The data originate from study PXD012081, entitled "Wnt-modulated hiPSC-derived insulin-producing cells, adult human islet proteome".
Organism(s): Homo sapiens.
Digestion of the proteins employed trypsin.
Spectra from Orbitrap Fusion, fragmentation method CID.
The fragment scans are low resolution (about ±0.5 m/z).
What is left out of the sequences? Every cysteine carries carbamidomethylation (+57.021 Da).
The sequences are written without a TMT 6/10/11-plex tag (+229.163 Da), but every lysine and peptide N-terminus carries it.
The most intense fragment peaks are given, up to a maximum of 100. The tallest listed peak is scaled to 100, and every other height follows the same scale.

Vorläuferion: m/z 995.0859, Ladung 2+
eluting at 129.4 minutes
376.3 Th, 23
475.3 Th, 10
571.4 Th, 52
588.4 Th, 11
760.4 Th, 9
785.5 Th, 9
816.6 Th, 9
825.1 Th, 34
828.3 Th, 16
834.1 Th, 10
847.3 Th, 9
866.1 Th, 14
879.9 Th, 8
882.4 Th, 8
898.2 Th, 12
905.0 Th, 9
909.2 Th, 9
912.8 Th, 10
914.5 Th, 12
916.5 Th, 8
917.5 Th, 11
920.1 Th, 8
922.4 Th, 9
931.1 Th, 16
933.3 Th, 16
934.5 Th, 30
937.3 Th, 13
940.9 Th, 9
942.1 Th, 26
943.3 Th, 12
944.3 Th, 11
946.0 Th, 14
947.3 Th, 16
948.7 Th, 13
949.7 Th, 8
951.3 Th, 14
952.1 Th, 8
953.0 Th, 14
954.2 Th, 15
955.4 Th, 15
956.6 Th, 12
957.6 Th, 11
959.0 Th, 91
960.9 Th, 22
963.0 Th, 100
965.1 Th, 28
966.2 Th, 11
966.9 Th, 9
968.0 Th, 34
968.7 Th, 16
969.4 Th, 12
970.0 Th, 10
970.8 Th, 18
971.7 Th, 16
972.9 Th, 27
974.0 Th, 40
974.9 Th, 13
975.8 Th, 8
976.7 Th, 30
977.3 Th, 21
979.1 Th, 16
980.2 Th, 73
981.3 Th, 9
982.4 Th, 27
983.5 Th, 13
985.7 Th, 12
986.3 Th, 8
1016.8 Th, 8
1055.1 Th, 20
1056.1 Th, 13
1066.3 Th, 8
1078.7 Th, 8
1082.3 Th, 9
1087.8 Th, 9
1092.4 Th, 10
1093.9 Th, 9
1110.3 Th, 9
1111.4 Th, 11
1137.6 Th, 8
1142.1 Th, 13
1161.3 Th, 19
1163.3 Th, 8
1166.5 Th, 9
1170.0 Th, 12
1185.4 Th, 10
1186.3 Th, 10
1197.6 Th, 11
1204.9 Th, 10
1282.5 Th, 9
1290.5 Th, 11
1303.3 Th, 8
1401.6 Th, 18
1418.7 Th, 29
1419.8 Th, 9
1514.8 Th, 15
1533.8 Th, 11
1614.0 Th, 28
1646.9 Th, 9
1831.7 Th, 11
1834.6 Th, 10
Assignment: ILDQENLSSTALVK [99%]
Theoretical neutral mass: 1988.1560 Da
Precursor error: +0.7 ppm
Intensity explained: 20%
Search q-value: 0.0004
From protein: Actin filament-associated protein 1-like 2 (AFAP1L2, Q8N4X5)
Order not fixed by the main ion series: N6-L7, T10-A11
Assignments: 571.4: b3+ | 934.5: y7+ | 1418.7: y11+ | 1614.0: b13+ | 376.3: y1+ | 1401.6: b11+ | 828.3: b5+ | 1514.8: b12+ | 914.5: a6+ | 588.4: y3+ | 1533.8: y12+ | 917.5: y7-NH3+ | 1290.5: y10+ | 475.3: y2+ | 1419.8: y11+ isotope | 760.4: y5+ | 847.3: y6+ | 1646.9: y13+ | 986.3: precursor-H2O++ | 916.5: y7-H2O+